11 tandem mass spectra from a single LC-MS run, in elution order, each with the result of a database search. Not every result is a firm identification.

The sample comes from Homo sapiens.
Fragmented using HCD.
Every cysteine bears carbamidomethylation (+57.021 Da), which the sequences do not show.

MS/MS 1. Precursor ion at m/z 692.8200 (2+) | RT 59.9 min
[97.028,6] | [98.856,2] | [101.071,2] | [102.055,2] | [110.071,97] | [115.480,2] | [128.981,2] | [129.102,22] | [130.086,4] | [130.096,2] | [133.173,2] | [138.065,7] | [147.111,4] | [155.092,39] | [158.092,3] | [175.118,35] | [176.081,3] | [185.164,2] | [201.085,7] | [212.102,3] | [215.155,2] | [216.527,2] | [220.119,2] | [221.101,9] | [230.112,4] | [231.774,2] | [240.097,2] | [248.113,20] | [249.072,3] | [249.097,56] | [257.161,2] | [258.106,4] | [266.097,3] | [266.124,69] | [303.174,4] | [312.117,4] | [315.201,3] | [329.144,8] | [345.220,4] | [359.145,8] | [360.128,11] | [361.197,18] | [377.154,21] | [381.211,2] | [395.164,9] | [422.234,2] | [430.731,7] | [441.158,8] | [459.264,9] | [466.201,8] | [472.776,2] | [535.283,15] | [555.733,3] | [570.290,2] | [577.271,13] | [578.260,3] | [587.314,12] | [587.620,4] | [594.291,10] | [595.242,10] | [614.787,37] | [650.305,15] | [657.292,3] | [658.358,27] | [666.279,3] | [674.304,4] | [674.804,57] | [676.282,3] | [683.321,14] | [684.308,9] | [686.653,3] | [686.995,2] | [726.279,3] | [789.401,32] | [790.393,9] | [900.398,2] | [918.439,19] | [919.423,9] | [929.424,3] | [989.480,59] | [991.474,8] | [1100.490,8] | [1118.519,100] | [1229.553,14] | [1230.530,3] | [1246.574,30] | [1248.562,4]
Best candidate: HQEAEMAQNAVR with an M+1 precursor
Match confidence: high, 90%
Not ruled out: n/a
Monoisotopic mass: 1382.6361 Da | Stretches of unproven order: none
Fragment annotation: 175.118: y1; 345.220: y3; 459.264: y4; 587.314: y5; 658.358: y6; 789.401: y7; 918.439: y8; 989.480: y9; 1118.519: y10; 1246.574: y11; 266.124: b2; 395.164: b3; 466.201: b4; 595.242: b5; 726.279: b6; 555.733: b10^2; 158.092: y1-17; 257.161: y2-17; 570.290: y5-17; 1229.553: y11-17; 614.787: y11-18^2; 248.113: b2-18; 249.097: b2-17; 377.154: b3-18; 683.321: precursor-18^2; 201.085: internal EA; 230.112: internal QE-28; 240.097: internal QE-18; 258.106: internal QE; 329.144: internal QEA; 101.071: Imm-Q; 102.055: Imm-E; 110.071: Imm-H

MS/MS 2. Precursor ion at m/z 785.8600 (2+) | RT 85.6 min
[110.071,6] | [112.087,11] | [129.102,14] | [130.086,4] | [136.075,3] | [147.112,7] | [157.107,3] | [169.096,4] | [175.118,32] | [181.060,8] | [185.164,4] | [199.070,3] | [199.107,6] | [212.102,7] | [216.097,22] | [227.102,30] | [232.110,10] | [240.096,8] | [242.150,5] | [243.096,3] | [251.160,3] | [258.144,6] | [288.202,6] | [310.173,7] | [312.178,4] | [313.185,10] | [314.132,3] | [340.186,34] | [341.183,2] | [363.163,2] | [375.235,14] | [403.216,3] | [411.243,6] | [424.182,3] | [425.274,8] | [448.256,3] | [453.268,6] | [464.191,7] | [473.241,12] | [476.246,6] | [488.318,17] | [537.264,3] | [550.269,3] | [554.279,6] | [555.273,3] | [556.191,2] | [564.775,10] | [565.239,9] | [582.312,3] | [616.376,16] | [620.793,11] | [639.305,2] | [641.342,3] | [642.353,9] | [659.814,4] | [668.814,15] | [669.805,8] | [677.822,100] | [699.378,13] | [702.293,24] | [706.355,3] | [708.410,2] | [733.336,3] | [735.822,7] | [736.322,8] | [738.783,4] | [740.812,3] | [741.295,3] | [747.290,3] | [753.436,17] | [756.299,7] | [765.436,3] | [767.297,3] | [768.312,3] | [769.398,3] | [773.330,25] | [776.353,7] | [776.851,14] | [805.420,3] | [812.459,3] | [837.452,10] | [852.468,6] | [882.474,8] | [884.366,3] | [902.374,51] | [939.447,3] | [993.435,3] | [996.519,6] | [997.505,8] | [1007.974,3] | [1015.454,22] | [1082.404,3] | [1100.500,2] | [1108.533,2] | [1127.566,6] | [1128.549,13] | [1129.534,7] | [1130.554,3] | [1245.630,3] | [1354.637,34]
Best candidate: SQPELIEAHTCER with an M+1 precursor
Match confidence: high, 90%
Not ruled out: n/a
Monoisotopic mass: 1568.7253 Da | Stretches of unproven order: S1-Q2, P3-E4, C11-E12
Fragment annotation: 175.118: y1; 464.191: y3; 565.239: y4; 702.293: y5; 773.330: y6; 902.374: y7; 1015.454: y8; 1128.549: y9; 564.775: y9^2; 1354.637: y11; 677.822: y11^2; 216.097: b2; 555.273: b5; 157.107: y1-18; 756.299: y6-17; 884.366: y7-18; 668.814: y11-18^2; 733.336: y12-17^2; 199.070: b2-17; 424.182: b4-18; 537.264: b5-18; 776.851: precursor-17^2; 199.107: internal PE-28; 227.102: internal PE; 340.186: internal PEL; 453.268: internal PELI; 582.312: internal PELIE; 110.071: Imm-H; 112.087: Imm-R-17

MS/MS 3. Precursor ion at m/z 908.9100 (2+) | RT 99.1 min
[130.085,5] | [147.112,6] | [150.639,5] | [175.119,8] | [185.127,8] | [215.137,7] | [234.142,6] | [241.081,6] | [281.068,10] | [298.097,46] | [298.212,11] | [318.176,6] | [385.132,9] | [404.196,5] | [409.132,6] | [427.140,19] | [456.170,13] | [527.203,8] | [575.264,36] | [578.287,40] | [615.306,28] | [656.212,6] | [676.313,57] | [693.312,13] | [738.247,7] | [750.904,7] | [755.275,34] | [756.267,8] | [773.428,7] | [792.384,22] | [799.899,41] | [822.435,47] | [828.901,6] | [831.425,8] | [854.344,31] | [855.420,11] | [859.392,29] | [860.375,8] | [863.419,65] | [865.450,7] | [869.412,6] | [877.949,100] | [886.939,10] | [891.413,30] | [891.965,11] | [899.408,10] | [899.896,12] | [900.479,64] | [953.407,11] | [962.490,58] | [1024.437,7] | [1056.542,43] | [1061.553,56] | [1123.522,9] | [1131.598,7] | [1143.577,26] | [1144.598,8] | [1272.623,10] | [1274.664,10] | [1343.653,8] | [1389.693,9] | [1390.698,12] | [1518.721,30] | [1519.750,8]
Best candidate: CHEDNVVVAVDSTTNR with an M+1 precursor
Match confidence: high, 90%
Not ruled out: n/a
Monoisotopic mass: 1814.8217 Da | Stretches of unproven order: C1-H2, S12-N15
Fragment annotation: 175.119: y1; 578.287: y5; 693.312: y6; 792.384: y7; 863.419: y8; 962.490: y9; 1061.553: y10; 1274.664: y12; 1389.693: y13; 1518.721: y14; 298.097: b2; 427.140: b3; 656.212: b5; 755.275: b6; 854.344: b7; 953.407: b8; 1024.437: b9; 1123.522: b10; 409.132: b3-18; 738.247: b6-17; 899.408: precursor-18^2; 899.896: precursor-17^2; 298.212: internal VVV; 1390.698: y13 M+1

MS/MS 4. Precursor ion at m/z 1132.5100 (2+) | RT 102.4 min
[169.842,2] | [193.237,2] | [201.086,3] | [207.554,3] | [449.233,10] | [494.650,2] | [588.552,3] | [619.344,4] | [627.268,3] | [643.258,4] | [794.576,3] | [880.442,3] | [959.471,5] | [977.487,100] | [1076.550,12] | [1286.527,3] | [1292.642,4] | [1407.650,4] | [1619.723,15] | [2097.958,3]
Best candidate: LSAEENPDDSEVPSSSGINSTK with an M+1 precursor
Match confidence: high, 90%
Not ruled out: n/a
Monoisotopic mass: 2262.0135 Da | Stretches of unproven order: L1-N6, P7-D8, S10-E11, G17-I18, N19-K22
Fragment annotation: 449.233: y4; 619.344: y6; 880.442: y9; 977.487: y10; 1076.550: y11; 1292.642: y13; 1407.650: y14; 1619.723: y16; 1286.527: b12; 959.471: y10-18; 627.268: b6-17; 201.086: internal AE; 643.258: internal PDDSEV

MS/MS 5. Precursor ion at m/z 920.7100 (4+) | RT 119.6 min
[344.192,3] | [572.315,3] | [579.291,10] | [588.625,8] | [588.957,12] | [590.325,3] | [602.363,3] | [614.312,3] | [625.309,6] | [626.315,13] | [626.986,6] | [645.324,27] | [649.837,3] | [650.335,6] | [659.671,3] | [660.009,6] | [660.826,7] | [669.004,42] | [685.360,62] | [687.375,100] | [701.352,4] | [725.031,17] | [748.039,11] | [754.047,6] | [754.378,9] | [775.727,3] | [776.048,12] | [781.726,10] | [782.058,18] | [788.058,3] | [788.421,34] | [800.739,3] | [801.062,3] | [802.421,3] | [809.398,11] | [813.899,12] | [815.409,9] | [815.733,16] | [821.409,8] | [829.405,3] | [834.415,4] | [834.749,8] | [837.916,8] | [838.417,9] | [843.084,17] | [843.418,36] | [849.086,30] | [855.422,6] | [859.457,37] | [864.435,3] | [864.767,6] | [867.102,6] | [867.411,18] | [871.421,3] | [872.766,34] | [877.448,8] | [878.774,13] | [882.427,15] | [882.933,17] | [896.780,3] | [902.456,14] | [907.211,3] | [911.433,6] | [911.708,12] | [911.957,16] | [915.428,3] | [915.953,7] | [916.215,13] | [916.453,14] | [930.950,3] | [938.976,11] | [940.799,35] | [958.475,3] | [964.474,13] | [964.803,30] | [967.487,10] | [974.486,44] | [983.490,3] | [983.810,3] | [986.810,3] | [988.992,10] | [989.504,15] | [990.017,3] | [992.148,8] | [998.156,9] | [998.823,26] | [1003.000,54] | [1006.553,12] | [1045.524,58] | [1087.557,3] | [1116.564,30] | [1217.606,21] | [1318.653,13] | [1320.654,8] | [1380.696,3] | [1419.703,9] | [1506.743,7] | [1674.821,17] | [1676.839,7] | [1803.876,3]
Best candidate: RNVLSDSRPAMAPGSSHLGAPASTTTAADATPSGSLAR with an M+1 precursor
Match confidence: high, 90%
Not ruled out: n/a
Monoisotopic mass: 3677.8180 Da | Stretches of unproven order: R1-D6, S7-M11, P13-S16, S33-R38
Fragment annotation: 590.325: y6; 687.375: y7; 344.192: y7^2; 788.421: y8; 859.457: y9; 974.486: y10; 1045.524: y11; 1116.564: y12; 1217.606: y13; 1318.653: y14; 1419.703: y15; 1506.743: y16; 1674.821: y18; 837.916: y18^2; 958.475: y21^2; 998.823: y32^3; 685.360: b6; 614.312: b11^2; 649.837: b12^2; 813.899: b16^2; 882.427: b17^2; 588.625: b17^3; 938.976: b18^2; 626.315: b18^3; 967.487: b19^2; 645.324: b19^3; 1003.000: b20^2; 669.004: b20^3; 701.352: b21^3; 725.031: b22^3; 754.047: b23^3; 821.409: b25^3; 878.774: b27^3; 902.456: b28^3; 940.799: b29^3; 964.474: b30^3; 998.156: b31^3; 572.315: y6-18; 829.405: y18-17^2; 864.435: y19-18^2; 754.378: b7-18; 915.953: precursor-18^4; 916.215: precursor-17^4; 579.291: internal PGSSHL; 588.957: b17^3 M+1; 650.335: b12^2 M+1; 838.417: y18^2 M+1; 882.933: b17^2 M+1; 964.803: b30^3 M+1

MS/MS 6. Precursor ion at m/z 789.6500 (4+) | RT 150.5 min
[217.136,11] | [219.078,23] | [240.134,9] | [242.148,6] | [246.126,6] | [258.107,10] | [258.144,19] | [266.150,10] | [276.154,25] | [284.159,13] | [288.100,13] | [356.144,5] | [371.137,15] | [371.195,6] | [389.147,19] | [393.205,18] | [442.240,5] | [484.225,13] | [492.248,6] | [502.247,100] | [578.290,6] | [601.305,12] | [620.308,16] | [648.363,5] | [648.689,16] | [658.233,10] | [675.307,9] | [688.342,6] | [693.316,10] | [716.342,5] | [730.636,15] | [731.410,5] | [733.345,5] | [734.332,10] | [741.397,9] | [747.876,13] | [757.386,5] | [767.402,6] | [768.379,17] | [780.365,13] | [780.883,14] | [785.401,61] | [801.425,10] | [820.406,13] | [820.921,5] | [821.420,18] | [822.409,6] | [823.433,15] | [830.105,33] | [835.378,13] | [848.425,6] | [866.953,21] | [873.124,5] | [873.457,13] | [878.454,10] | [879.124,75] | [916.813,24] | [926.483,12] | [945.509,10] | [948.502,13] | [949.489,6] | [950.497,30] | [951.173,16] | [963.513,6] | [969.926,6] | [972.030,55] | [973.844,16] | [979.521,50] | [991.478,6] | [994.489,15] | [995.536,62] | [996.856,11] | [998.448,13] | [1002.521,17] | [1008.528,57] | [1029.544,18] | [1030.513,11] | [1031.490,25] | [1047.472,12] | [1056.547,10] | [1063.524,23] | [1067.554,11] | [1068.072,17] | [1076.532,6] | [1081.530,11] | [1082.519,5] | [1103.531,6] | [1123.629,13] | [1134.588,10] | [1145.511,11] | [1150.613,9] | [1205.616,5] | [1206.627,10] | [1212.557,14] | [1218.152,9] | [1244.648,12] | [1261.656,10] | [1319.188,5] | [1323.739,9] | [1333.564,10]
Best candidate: MSSTIFSTGGKDPLSANHSLKPLPSVPEEK with an M+1 precursor
Match confidence: high, 90%
Not ruled out: n/a
Monoisotopic mass: 3153.6016 Da | Stretches of unproven order: S7-T8, G9-K11, P13-L14, A16-H18, S19-L20, P22-L23, P27-E28, E29-K30
Fragment annotation: 276.154: y2; 502.247: y4; 601.305: y5; 688.342: y6; 785.401: y7; 393.205: y7^2; 995.536: y9; 1123.629: y10; 1323.739: y12; 823.433: y15^2; 866.953: y16^2; 972.030: y18^2; 648.363: y18^3; 1029.544: y19^2; 1150.613: y22^2; 767.402: y22^3; 1244.648: y24^2; 830.105: y24^3; 879.124: y25^3; 916.813: y26^3; 950.497: y27^3; 979.521: y28^3; 1008.528: y29^3; 219.078: b2; 1212.557: b12; 258.144: y2-18; 768.379: y7-17; 963.513: y18-17^2; 288.100: b3-18; 389.147: b4-18; 266.150: internal PSV-18; 284.159: internal PSV; 356.144: internal PEE; 620.308: internal PLSANH

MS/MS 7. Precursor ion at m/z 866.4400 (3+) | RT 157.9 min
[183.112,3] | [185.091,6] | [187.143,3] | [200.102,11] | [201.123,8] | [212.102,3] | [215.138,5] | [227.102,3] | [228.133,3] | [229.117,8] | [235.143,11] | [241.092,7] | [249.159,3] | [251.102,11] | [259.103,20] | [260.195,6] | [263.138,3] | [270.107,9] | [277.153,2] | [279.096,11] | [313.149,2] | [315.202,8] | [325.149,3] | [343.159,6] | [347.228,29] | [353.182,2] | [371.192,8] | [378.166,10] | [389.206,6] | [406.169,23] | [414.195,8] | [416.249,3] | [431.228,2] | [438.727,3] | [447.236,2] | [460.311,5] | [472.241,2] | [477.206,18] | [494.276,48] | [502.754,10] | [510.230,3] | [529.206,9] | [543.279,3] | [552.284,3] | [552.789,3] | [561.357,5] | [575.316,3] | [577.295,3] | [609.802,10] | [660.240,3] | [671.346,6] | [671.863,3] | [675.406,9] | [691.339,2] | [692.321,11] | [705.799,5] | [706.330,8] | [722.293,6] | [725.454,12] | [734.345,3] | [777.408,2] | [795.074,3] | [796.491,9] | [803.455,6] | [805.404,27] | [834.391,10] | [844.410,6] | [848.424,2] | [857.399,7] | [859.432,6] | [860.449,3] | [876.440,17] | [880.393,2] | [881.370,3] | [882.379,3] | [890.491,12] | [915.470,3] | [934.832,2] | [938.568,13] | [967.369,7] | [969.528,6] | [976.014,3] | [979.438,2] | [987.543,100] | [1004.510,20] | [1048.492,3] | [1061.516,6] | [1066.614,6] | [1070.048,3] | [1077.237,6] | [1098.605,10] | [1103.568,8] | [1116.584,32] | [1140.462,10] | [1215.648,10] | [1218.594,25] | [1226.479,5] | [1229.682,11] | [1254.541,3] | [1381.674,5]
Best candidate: GIYKDDIAQVDYVEPSQNTISLK with an M+1 precursor
Match confidence: high, 90%
Not ruled out: n/a
Monoisotopic mass: 2595.3068 Da | Stretches of unproven order: G1-D5, L22-K23
Fragment annotation: 260.195: y2; 347.228: y3; 460.311: y4; 561.357: y5; 675.406: y6; 803.455: y7; 890.491: y8; 987.543: y9; 494.276: y9^2; 1116.584: y10; 1215.648: y11; 577.295: b5; 692.321: b6; 805.404: b7; 876.440: b8; 438.727: b8^2; 1004.510: b9; 502.754: b9^2; 1103.568: b10; 552.284: b10^2; 1218.594: b11; 609.802: b11^2; 691.339: b12^2; 969.528: y9-18; 543.279: b10-18^2; 777.408: a7; 183.112: internal IS-18; 185.091: internal PS; 187.143: internal TI-28; 200.102: internal AQ; 201.123: internal IS; 215.138: internal TI; 227.102: internal EP; 228.133: internal QV; 229.117: internal DI; 235.143: internal YV-28; 249.159: internal IY-28; 251.102: internal DY-28; 263.138: internal YV; 277.153: internal IY; 279.096: internal DY; 313.149: internal PSQ; 343.159: internal QVD; 378.166: internal VDY; 414.195: internal AQVD; 472.241: internal KDDI; 552.789: b10^2 M+1

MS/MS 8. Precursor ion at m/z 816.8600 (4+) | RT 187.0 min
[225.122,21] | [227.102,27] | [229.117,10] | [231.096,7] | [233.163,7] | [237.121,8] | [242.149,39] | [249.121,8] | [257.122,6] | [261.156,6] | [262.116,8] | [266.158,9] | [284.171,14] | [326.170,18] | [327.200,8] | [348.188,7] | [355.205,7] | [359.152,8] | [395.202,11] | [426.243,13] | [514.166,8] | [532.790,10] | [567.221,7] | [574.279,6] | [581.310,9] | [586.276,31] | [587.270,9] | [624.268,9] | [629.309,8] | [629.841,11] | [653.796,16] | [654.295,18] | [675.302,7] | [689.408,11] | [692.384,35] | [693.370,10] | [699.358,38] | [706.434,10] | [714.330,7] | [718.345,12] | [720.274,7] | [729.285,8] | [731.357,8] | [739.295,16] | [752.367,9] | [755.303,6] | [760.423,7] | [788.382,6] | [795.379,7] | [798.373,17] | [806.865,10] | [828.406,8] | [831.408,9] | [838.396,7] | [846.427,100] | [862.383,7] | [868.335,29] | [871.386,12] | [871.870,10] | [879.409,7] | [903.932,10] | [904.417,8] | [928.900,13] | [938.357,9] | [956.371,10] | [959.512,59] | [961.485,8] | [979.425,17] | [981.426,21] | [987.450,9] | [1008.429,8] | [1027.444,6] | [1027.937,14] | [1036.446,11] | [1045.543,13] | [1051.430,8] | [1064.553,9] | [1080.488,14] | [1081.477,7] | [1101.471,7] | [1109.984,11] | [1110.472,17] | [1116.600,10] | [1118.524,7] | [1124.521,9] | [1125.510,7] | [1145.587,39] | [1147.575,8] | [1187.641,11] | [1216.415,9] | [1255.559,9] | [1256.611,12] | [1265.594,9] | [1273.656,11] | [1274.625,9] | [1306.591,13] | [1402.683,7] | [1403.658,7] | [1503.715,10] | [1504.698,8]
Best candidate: LQSECHPDTCTQMTATEQWIFLCAAHK with an M+1 precursor
Match confidence: very low, 35%
Not ruled out: LQSECHPDTCTQ[Deamidated]MTATEQWIFLCAAHK [very low, 35%]; LQSECHPDTCTQMTATEQ[Deamidated]WIFLCAAHK [very low, 20%]
Fragment annotation, assuming the first: 284.171: y2; 355.205: y3; 426.243: y4; 586.276: y5; 699.358: y6; 846.427: y7; 959.512: y8; 1145.587: y9; 1273.656: y10; 1402.683: y11; 1503.715: y12; 752.367: y12^2; 903.932: y15^2; 242.149: b2; 755.303: b6; 729.285: b12^2; 266.158: y2-18; 1256.611: y10-17; 225.122: b2-17; 1051.430: b9-17; 720.274: b12-18^2; 359.152: internal TEQ; 514.166: internal SECH
Probable co-eluting peptide: TFCGTPEYLAPEVLEDNDYGR [z=3] - 249.121: b2; 395.202: y3; 567.221: b5; 624.268: y5; 739.295: y6; 868.335: y7; 956.371: b8; 981.426: y8; 1080.488: y9; 1306.591: y11

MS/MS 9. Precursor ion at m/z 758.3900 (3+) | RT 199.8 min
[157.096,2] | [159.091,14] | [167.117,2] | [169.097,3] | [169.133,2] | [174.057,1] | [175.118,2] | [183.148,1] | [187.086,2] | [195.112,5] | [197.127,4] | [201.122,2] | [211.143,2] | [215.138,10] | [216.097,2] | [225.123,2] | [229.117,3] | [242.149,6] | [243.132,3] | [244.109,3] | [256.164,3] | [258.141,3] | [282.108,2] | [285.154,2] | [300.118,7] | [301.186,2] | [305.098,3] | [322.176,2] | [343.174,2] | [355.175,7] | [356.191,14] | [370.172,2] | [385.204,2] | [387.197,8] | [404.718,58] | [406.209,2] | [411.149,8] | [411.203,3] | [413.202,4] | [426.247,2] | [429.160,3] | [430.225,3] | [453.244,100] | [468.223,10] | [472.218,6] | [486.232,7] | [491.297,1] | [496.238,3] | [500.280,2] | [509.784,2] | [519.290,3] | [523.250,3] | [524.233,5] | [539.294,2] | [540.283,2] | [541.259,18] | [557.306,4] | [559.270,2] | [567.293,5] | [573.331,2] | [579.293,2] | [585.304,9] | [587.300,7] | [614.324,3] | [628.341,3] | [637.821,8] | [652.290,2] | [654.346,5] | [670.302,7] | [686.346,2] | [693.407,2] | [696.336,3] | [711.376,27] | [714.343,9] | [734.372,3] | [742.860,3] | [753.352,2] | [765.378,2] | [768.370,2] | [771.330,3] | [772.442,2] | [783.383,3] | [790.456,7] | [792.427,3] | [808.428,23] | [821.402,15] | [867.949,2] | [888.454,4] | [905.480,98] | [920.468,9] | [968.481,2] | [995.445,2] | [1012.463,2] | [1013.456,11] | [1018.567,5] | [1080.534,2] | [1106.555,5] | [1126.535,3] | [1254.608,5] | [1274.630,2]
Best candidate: EIWGVEPSDLQIPPPNIPRD with an M+1 precursor
Match confidence: high, 90%
Not ruled out: n/a
Monoisotopic mass: 2271.1535 Da | Stretches of unproven order: E1-I2, W3-G4, P7-D9, P18-D20
Fragment annotation: 387.197: y3; 500.280: y4; 614.324: y5; 711.376: y6; 356.191: y6^2; 808.428: y7; 404.718: y7^2; 905.480: y8; 453.244: y8^2; 1018.567: y9; 509.784: y9^2; 243.132: b2; 486.232: b4; 585.304: b5; 714.343: b6; 1013.456: b9; 1126.535: b10; 370.172: y3-17; 888.454: y8-17; 225.123: b2-18; 411.203: b3-18; 468.223: b4-18; 567.293: b5-18; 696.336: b6-18; 995.445: b9-18; 215.138: a2; 557.306: a5; 686.346: a6; 157.096: internal GV; 167.117: internal PP-28; 183.148: internal IP-28; 195.112: internal PP; 201.122: internal VE-28; 211.143: internal IP; 229.117: internal VE; 242.149: internal LQ; 244.109: internal WG; 282.108: internal PSD-18; 300.118: internal PSD; 343.174: internal WGV; 406.209: internal PPPN; 413.202: internal VEPS; 429.160: internal EPSD; 472.218: internal WGVE; 519.290: internal PPPNI; 541.259: internal PSDLQ; 654.346: internal PSDLQI; 159.091: Imm-W

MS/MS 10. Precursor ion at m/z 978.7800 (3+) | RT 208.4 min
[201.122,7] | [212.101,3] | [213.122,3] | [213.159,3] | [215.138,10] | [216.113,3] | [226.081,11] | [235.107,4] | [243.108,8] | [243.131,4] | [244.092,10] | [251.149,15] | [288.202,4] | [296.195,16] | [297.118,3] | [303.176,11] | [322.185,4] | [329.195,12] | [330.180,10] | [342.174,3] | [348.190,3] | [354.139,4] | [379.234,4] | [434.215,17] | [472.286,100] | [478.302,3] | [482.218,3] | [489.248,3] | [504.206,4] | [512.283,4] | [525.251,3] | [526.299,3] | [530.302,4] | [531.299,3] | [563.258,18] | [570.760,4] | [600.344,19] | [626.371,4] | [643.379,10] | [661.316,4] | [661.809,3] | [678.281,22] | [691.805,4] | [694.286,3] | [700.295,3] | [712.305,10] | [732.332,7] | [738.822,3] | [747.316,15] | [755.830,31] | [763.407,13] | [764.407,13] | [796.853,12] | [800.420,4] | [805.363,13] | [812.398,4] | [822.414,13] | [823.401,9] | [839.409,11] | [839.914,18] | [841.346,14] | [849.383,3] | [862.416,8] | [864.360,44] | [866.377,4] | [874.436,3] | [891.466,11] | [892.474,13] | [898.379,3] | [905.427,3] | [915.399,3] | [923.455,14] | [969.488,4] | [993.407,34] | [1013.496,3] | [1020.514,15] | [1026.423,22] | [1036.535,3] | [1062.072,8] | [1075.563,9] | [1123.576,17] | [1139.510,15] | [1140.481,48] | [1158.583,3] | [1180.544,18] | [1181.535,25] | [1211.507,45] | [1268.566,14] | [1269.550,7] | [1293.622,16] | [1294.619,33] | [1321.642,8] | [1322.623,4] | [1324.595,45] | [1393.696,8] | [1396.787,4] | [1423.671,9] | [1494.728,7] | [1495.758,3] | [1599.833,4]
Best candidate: LHACTEEGQLENQVIAFEWDEMQR with an M+1 precursor
Match confidence: high, 90%
Not ruled out: n/a
Monoisotopic mass: 2932.3120 Da | Stretches of unproven order: L1-H2, T5-E6, Q23-R24
Fragment annotation: 303.176: y2; 434.215: y3; 563.258: y4; 678.281: y5; 864.360: y6; 993.407: y7; 1140.481: y8; 1211.507: y9; 1324.595: y10; 1423.671: y11; 251.149: b2; 322.185: b3; 482.218: b4; 712.305: b6; 841.346: b7; 898.379: b8; 1026.423: b9; 1139.510: b10; 1268.566: b11; 691.805: b12^2; 755.830: b13^2; 805.363: b14^2; 694.286: b6-18; 747.316: b13-17^2; 796.853: b14-17^2; 213.159: internal VI; 215.138: internal LE-28; 226.081: internal EN-18; 243.108: internal NQ; 243.131: internal LE; 244.092: internal EN; 342.174: internal NQV

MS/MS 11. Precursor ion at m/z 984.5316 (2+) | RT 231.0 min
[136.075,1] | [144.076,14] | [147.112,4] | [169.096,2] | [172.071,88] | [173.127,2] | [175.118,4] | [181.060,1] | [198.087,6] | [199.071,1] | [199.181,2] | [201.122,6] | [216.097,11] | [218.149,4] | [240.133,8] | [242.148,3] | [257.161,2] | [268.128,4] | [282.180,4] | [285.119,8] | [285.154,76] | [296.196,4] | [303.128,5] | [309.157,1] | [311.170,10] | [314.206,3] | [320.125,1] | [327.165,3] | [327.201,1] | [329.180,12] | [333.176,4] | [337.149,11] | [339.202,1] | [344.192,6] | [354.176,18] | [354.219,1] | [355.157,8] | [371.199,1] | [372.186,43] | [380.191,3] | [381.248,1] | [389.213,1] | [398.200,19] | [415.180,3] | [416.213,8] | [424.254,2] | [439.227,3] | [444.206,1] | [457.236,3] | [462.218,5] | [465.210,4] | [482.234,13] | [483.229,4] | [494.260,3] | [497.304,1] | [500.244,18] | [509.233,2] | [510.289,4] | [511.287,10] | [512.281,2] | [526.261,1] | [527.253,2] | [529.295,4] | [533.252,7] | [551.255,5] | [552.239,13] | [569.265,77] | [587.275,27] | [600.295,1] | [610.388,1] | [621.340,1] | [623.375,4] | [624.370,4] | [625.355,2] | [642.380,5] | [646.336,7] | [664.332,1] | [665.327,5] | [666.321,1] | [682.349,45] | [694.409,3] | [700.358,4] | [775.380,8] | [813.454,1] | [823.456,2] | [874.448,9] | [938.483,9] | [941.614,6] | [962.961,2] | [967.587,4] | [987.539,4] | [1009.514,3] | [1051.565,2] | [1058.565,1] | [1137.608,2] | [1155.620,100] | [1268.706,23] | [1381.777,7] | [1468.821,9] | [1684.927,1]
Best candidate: [Carbamyl]-QLSQSLLPAIVELAEDAK
Match confidence: very high, 99%
Not ruled out: n/a
Monoisotopic mass: 1967.0575 Da | Stretches of unproven order: none
Fragment annotation: 147.112: y1; 218.149: y2; 333.176: y3; 462.218: y4; 533.252: y5; 646.336: y6; 775.380: y7; 874.448: y8; 987.539: y9; 1058.565: y10; 1155.620: y11; 1268.706: y12; 1381.777: y13; 1468.821: y14; 172.071: b1; 285.154: b2; 372.186: b3; 500.244: b4; 587.275: b5; 700.358: b6; 201.122: y2-17; 444.206: y4-18; 1137.608: y11-18; 268.128: b2-17; 354.176: b3-18; 355.157: b3-17; 482.234: b4-18; 569.265: b5-18; 682.349: b6-18; 144.076: a1; 257.161: a2; 344.192: a3; 169.096: internal PA; 198.087: internal SQ-18; 216.097: internal SQ; 282.180: internal LPA; 285.119: internal SQS-18; 296.196: internal SLL-18; 303.128: internal SQS; 311.170: internal LSQ-18; 314.206: internal SLL; 329.180: internal LSQ; 381.248: internal PAIV; 416.213: internal LSQS; 510.289: internal PAIVE; 623.375: internal PAIVEL